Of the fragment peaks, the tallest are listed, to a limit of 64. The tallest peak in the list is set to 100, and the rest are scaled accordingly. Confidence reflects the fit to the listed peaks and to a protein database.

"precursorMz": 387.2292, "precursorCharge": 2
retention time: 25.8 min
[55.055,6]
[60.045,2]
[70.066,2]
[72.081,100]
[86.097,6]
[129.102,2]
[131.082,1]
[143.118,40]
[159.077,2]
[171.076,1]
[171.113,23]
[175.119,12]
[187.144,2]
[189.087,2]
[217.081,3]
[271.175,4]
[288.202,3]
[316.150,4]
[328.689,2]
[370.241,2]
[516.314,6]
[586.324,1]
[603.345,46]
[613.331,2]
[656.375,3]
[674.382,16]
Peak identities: 175.119 = y1 +R; 288.202 = y2 +I; 516.314 = y4 +EV; 603.345 = y5 +S; 674.382 = y6 +A; 171.113 = b2 +VA; 271.175 = y2-NH3; 370.241 = y3-NH3; 586.324 = y5-NH3; 656.375 = y6-H2O; 328.689 = y6-H2O 2+; 143.118 = a2; 131.082 = internal AS-CO; 159.077 = internal AS; 189.087 = internal SE-CO; 217.081 = internal SE; 316.150 = internal SEV; 60.045 = immonium S; 72.081 = immonium V; 86.097 = immonium L/I
Best candidate: VASEVIR, confident, 99%
Elemental formula: C33H60N10O11 | Explained intensity: 95% | Bond coverage: 5 of 6 | Protein: ATP synthase subunit beta (atpD, A0A9R0UD36) | Species: Amycolatopsis mediterranei | Precursor neutral mass: 772.444 Da | Order not fixed by the main ion series: E4-V5

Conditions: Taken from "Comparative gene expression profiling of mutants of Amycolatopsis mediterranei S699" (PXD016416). Derived from Amycolatopsis mediterranei S699. Sample details: material: cells. Enzyme: trypsin. Instrument used: Q Exactive.